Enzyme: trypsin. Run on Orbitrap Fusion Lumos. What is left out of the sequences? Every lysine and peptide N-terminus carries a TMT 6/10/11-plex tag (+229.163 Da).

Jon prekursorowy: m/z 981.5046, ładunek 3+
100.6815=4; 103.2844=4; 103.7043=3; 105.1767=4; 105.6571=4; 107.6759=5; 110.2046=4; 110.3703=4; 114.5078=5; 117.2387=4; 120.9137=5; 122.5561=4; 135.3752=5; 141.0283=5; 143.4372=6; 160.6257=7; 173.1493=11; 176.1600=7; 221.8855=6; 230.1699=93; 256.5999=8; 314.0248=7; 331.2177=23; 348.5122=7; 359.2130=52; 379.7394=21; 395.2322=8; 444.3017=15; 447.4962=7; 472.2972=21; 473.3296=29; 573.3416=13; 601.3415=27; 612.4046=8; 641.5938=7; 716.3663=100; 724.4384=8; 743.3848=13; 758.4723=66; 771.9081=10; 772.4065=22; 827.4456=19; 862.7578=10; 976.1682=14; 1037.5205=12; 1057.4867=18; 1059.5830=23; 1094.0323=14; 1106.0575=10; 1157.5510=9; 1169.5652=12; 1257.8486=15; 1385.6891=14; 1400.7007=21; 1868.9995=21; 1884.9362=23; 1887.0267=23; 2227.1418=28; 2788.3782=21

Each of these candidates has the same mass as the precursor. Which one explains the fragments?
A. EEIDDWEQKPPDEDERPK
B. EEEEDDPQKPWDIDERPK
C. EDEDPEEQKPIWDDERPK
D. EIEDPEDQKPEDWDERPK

Choice D, EIEDPEDQKPEDWDERPK.

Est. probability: 99%
Annotation: 230.1699 is tag ion, 331.2177 is a1, 359.2130 is b1, 379.7394 is y4^2, 444.3017 is a2, 472.2972 is b2, 473.3296 is y2, 573.3416 is a3, 601.3415 is b3, 612.4046 is y3-17, 716.3663 is b4, 758.4723 is y4, 771.9081 is b9^2, 827.4456 is internal PEDQK, 1057.4867 is b7, 1059.5830 is y6, 1157.5510 is b15^2, 1400.7007 is y9, 1868.9995 is y11-17, 2227.1418 is y14